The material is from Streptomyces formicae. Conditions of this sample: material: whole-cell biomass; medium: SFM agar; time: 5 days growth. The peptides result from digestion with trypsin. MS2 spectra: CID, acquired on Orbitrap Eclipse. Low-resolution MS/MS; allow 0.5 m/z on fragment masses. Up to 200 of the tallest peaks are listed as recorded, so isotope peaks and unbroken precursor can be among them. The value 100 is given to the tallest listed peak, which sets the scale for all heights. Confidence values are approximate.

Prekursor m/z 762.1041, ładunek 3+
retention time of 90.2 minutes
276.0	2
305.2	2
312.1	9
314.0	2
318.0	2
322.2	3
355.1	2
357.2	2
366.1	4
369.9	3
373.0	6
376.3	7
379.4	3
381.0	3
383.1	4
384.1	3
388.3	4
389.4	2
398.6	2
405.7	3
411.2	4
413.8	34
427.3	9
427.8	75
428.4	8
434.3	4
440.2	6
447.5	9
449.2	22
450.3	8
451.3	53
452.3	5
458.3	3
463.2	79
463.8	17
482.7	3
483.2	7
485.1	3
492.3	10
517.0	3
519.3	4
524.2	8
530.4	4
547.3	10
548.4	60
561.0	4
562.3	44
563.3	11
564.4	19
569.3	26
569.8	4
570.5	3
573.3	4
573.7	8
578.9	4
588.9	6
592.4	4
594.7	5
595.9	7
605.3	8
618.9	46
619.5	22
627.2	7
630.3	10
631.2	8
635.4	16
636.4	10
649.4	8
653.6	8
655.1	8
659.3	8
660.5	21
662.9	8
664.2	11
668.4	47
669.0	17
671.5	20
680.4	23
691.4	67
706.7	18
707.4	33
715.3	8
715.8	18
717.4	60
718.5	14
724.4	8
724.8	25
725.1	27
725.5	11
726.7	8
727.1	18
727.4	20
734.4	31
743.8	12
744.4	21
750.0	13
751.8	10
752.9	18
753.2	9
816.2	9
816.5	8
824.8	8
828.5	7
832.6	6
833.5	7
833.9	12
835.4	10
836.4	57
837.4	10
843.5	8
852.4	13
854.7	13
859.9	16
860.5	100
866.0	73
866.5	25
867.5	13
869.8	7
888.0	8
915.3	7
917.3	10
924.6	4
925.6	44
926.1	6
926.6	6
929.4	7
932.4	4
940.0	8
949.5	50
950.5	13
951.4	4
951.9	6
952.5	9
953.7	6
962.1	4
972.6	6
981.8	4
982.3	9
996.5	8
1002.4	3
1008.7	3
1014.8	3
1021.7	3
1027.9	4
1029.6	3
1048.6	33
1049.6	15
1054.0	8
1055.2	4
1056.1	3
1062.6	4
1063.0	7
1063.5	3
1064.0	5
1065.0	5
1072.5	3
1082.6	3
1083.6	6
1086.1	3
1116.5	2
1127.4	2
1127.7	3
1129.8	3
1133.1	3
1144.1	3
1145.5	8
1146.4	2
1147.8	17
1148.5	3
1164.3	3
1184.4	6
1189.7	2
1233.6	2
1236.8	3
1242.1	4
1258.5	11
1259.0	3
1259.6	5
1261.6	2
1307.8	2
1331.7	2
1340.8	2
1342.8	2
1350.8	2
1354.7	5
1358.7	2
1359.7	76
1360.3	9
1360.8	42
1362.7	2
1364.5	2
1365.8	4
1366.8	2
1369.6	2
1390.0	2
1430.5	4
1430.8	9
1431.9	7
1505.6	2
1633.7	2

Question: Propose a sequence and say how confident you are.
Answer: [TMTpro]-ELIGHAPDVVIATTAIGFR, 0.99

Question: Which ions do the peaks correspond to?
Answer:
ion	m/z
y2	322.2
b5^2	427.8
b6^2	463.2
y4	492.3
a2	519.3
b2	547.3
y5	563.3
b8^2	569.3
b9^2	618.9
b3	660.5
b10^2	668.4
y13-18^2	671.5
y13^2	680.4
b4	717.4
b4+i	718.5
b11^2	725.1
y8	836.4
y8+i	837.4
b14-18^2	852.4
b6	925.6
y18^2	926.1
y9	949.5
y9+i	950.5
b17^2	982.3
y10	1048.6
y10+i	1049.6
y11	1147.8
y13	1359.7
y14 or b11-18	1430.8

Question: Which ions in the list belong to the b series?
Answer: b2, b3, b4, b5, b6, b8, b9, b10, b11 and b17.

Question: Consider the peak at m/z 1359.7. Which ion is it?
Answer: m/z 1359.7: y13, the last 13 residues (PDVVIATTAIGFR), charge 1+.

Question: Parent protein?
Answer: Uroporphyrinogen-III synthase / response regulator (KY5_3114c, A0A291Q926), residues 67 to 85.